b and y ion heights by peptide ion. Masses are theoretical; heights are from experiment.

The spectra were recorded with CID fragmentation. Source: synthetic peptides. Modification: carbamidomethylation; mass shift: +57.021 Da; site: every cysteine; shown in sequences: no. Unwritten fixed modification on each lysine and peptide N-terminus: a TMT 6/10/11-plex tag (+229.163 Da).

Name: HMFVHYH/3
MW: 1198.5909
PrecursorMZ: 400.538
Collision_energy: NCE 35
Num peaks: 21
156.077 39 y1
184.118 6 b1 2+
228.603 18 y3 2+
249.638 15 b2 2+
278.137 13 y4 2+
319.140 36 y2
323.173 53 b3 2+
351.672 20 y5 2+
367.229 100 b1
372.707 19 b4 2+
417.192 60 y6 2+
441.236 87 b5 2+
456.199 52 y3
498.270 65 b2
522.768 53 b6 2+
555.267 72 y4
645.338 26 b3
702.336 31 y5
744.406 26 b4
833.376 2 y6
881.465 3 b5

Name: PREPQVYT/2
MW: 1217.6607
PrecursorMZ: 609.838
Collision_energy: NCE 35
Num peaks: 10
283.129 6 y2
355.213 1 b4 2+
419.243 25 b5 2+
446.730 2 y7 2+
468.777 51 b6 2+
483.324 5 b2
550.309 100 b7 2+
837.478 11 b5
936.546 26 b6
1099.610 2 b7

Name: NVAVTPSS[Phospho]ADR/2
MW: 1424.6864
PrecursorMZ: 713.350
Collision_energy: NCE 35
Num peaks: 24
290.146 8 y2
308.110 1 y5 2+
344.213 25 b1
356.637 7 y6 2+
361.183 35 y3
407.161 3 y7 2+
443.282 36 b2
456.695 6 y8 2+
492.213 5 y9 2+
514.319 42 b3
528.181 13 y4
541.748 15 y10 2+
613.387 100 b4
615.213 63 y5
714.435 2 b5
811.488 7 b6
813.314 27 y7
898.520 7 b7
912.382 10 y8
983.419 18 y9
1065.518 9 b8
1082.488 14 y10
1136.555 6 b9
1251.582 32 b10

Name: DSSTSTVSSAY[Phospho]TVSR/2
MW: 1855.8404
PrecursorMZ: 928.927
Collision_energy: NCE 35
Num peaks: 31
262.151 2 y2
345.197 47 b1
361.219 5 y3
432.229 16 b2
462.267 10 y4
519.261 16 b3
619.277 3 y11 2+
620.309 26 b4
669.800 1 y12 2+
705.297 14 y5
707.341 25 b5
713.317 3 y13 2+
756.833 5 y14 2+
776.334 22 y6
808.389 42 b6
863.366 52 y7
907.457 100 b7
950.398 86 y8
994.489 31 b8
1049.466 31 y9
1081.521 11 b9
1150.514 26 y10
1152.558 18 b10
1237.546 28 y11
1338.594 18 y12
1395.588 9 b11
1425.626 14 y13
1496.635 5 b12
1512.658 40 y14
1595.704 8 b13
1682.736 12 b14

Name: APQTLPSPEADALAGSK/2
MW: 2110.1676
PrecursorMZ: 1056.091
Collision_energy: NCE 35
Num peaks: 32
301.207 4 b1
376.276 4 y1
463.308 3 y2
520.329 12 y3
526.319 7 b3
591.366 12 y4
627.366 22 b4
686.370 3 y12 2+
704.450 5 y5
740.450 42 b5
742.912 2 y13 2+
775.488 37 y6
837.503 2 b6
890.514 6 y7
905.991 22 y16 2+
924.535 12 b7
961.552 11 y8
1090.594 1 y9
1150.631 4 b9
1187.647 21 y10
1221.668 2 b10
1274.679 6 y11
1336.695 18 b11
1371.732 100 y12
1407.732 2 b12
1484.816 7 y13
1520.816 5 b13
1585.864 5 y14
1591.853 4 b14
1648.874 1 b15
1735.906 2 b16
1810.975 13 y16

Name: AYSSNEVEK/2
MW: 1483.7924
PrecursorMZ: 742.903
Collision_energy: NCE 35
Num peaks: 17
301.207 15 b1
376.276 34 y1
424.240 1 y5 2+
464.271 15 b2
505.318 19 y2
551.303 14 b3
604.387 29 y3
638.335 2 b4
733.429 100 y4
752.378 6 b5
847.472 7 y5
881.420 26 b6
934.504 22 y6
980.489 11 b7
1021.536 20 y7
1109.531 30 b8
1184.600 35 y8

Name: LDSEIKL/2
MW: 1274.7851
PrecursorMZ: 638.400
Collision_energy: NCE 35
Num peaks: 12
343.254 17 b1
366.247 1 y4 2+
458.281 99 b2
489.360 21 y2
545.313 9 b3
572.853 76 b6 2+
602.444 37 y3
674.356 33 b4
731.486 9 y4
787.440 17 b5
818.518 100 y5
933.545 37 y6

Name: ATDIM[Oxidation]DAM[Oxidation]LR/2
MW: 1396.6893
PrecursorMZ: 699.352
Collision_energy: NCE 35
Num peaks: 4
506.276 100 y4
517.282 100 b3
881.422 50 y7
892.428 100 b6